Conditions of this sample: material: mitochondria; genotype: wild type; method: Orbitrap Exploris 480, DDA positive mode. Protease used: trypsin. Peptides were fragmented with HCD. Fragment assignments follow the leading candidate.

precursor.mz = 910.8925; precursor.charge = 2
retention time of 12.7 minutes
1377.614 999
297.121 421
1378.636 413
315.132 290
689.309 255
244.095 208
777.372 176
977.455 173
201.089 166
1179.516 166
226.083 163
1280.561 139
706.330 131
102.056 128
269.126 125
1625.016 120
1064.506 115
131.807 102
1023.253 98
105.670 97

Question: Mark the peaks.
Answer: 102.056 a1; 201.089 internal-AE; 226.083 b2-H2O; 244.095 b2; 297.121 b3-H2O; 315.132 b3; 689.309 y13++; 706.330 y6; 777.372 y7; 977.455 y9; 1179.516 y11; 1280.561 y12; 1377.614 y13

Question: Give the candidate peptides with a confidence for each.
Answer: ENAEPTDSAEATEAEEK, confident, 99%

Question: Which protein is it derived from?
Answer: Mitochondrial distribution and morphology protein 38 (MDM38, Q08179), residues 489 to 505.